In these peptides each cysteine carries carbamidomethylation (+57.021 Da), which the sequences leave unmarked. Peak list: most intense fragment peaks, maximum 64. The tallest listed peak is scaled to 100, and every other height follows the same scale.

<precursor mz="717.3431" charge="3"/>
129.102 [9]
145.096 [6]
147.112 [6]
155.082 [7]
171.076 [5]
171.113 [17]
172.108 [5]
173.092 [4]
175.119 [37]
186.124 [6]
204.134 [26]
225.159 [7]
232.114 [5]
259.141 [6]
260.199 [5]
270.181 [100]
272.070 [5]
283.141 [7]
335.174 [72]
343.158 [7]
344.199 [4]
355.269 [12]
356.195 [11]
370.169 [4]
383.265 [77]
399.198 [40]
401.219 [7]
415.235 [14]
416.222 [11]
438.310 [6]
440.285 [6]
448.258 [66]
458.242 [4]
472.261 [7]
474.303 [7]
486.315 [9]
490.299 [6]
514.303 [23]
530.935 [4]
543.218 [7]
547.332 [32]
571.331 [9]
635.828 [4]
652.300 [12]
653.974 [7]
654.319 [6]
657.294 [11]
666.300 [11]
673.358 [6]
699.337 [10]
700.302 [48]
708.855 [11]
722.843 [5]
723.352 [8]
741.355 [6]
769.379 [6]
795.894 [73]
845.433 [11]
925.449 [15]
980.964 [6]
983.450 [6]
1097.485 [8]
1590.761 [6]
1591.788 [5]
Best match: ATQCVPQEEIRDDNPHLK
Estimated confidence: 90%
Close rivals: none close
Chemical formula: C89H144N28O32S | Theoretical neutral mass: 2149.0222 Da | Precursor error: -6.9 ppm | Cleavages seen: 7 of 17
Peak labels: 129.102 (y1-H2O), 145.096 (a2), 147.112 (y1), 155.082 (b2-H2O), 173.092 (b2), 260.199 (y2), 283.141 (b3-H2O), 543.218 (b5-NH3), 657.294 (b6), 795.894 (y13++), 845.433 (y14++), 925.449 (y15++), 980.964 (y16-NH3++), 1590.761 (y13)

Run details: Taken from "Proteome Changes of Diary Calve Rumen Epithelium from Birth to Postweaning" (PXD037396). Biological source: Bos taurus. Recorded for this sample: strain: Holstein; material: rumen epithelium. Peptides were produced with trypsin as the protease. The peptide ions were fragmented by HCD; the mass spectrometer was Q Exactive HF.